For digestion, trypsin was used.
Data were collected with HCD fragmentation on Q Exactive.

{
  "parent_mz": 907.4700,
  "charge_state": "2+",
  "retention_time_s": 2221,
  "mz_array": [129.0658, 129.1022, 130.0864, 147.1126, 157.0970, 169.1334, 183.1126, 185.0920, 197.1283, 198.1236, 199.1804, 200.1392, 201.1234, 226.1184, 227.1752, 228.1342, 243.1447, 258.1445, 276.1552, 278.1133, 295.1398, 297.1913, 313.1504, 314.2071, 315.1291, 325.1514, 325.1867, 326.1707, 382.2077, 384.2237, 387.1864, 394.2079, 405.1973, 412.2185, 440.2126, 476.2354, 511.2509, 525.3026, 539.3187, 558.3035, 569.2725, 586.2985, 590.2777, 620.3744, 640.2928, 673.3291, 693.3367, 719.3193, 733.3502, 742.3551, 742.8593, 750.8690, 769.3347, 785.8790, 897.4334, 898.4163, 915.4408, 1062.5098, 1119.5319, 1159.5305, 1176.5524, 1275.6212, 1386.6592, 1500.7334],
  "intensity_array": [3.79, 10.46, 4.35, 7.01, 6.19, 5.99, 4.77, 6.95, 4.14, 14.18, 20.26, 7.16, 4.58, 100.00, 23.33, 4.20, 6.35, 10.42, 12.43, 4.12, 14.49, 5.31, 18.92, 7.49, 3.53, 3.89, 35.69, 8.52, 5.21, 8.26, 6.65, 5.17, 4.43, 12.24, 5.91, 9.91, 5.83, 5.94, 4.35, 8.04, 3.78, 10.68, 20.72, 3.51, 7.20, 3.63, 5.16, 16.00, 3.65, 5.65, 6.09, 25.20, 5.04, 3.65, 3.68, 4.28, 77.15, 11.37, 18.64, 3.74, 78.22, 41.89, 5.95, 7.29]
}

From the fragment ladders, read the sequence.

Precursor: m/z 907.4700; charge: 2+; neutral mass: 1812.925 Da.

Starting from water plus a proton (19.018), the y series reads from the C-terminus:
y1 147.1126: +128.0948 = K
y2 276.1552: +129.0426 = E
y3 405.1973: +129.0421 = E
y4 476.2354: +71.0381 = A
y5 590.2777: +114.0423 = N
y6 719.3193: +129.0416 = E
y8 915.4408: +196.1215 = tentatively P + V, order unknown
y9 1062.5098: +147.0690 = F
y10 1119.5319: +57.0221 = G
y11 1176.5524: +57.0205 = G
y12 1275.6212: +99.0688 = V
y14 1500.7334: +225.1122 = tentatively P + Q, order unknown
Going from the last y ion to the whole peptide (MH+): 313.20 = an unread stretch

The b-ion series, read from the N-terminus, with a start of 1.007 (one proton):
b2 227.1752: +226.1679 = maybe L/I + L/I
b3 314.2071: +87.0319 = S
b5 539.3187: +225.1116 = tentatively P + Q, order unknown

Putting the steps together: [226.1679 Da]S[225.1116 Da]VGGF[196.1215 Da]ENAEEK. This is not a full sequence.

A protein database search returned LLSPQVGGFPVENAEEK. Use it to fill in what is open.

226.1679: LL, 226.168 by calculation
225.1116: PQ, 225.111 by calculation
196.1215: PV, 196.121 by calculation
Total: 1812.926 Da calculated, 1812.925 Da from the precursor.

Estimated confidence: 99%
Explained peaks: y1-H2O+ at 129.1022 | y1-NH3+ at 130.0864 | y1+ at 147.1126 | VG internal at 157.0970 | PV-CO internal at 169.1334 | LS-H2O internal at 183.1126 | SP internal at 185.0920 | PV internal at 197.1283 | PQ-CO internal at 198.1236 | a2+ at 199.1804 | QV-CO internal at 200.1392 | LS internal at 201.1234 | PQ internal at 226.1184 | b2+ at 227.1752 | QV internal at 228.1342 | y2-H2O+ at 258.1445 | y2+ at 276.1552 | SPQ-H2O internal at 295.1398 | SPQ internal at 313.1504 | b3+ at 314.2071 | ENA internal at 315.1291 | PQV internal at 325.1867 | PVE internal at 326.1707 | PQVG internal at 382.2077 | y3-H2O+ at 387.1864 | y3+ at 405.1973 | SPQV internal at 412.2185 | PVEN internal at 440.2126 | y4+ at 476.2354 | PVENA internal at 511.2509 | b5+ at 539.3187 | PQVGGF internal at 586.2985 | y5+ at 590.2777 | b6-H2O+ at 620.3744 | PVENAE internal at 640.2928 | y13-H2O++ at 693.3367 | y6+ at 719.3193 | y14-NH3++ at 742.3551 | y14-NH3++ 13C at 742.8593 | y14++ at 750.8690 | y15-NH3++ at 785.8790 | y8-H2O+ at 897.4334 | y8-NH3+ at 898.4163 | y8+ at 915.4408 | y9+ at 1062.5098 | y10+ at 1119.5319 | y11-NH3+ at 1159.5305 | y11+ at 1176.5524 | y12+ at 1275.6212 | y13-NH3+ at 1386.6592 | y14+ at 1500.7334